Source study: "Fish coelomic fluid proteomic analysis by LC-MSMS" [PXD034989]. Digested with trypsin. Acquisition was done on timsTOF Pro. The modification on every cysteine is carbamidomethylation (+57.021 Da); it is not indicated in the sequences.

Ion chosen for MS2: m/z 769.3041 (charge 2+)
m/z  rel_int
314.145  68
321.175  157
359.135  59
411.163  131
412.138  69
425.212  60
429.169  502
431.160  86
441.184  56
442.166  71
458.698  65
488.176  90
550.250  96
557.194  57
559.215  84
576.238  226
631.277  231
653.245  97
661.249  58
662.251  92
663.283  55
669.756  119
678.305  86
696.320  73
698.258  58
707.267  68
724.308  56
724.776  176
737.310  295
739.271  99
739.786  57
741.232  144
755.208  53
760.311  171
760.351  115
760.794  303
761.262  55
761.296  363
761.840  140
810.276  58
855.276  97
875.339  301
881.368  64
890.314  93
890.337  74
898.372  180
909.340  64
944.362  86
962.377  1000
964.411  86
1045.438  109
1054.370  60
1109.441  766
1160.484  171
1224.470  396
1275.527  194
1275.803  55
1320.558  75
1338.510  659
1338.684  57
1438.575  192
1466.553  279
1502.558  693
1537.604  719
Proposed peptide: AQNDFSDEM[Oxidation]YSSK (0.99)
Modified residues: oxidation on M9; Elemental formula: C63H92N16O27S; Explained intensity: 68%; Cleavages seen: 10 of 12; Source protein: Complement component C7 (c7a, A0A8C9X028); Protein positions: 195-207; Precursor neutral mass: 1536.594 Da; Stretches of unproven order: S11-K13
Peak assignments: y3 = 321.175 | y5 = 631.277 | y6 = 760.311 | y7 = 875.339 | y8 = 962.377 | y9 = 1109.441 | y10 = 1224.470 | y11 = 1338.510 | y11++ = 669.756 | y12 = 1466.553 | b3 = 314.145 | b4 = 429.169 | b5 = 576.238 | b6 = 663.283 | b9 = 1054.370 | y6-CH4SO = 696.320 | y8-CH4SO = 898.372 | y8-H2O = 944.362 | y9-CH4SO = 1045.438 | y11-NH3++ = 661.249 | y12-H2O++ = 724.776 | b4-H2O = 411.163 | b4-NH3 = 412.138 | b5-NH3 = 559.215 | b7-NH3 = 761.262 | b8-NH3 = 890.314 | precursor-CH4SO++ = 737.310 | precursor-NH3++ = 760.794 | precursor = 1537.604 | precursor-NH3++ iso1 = 761.296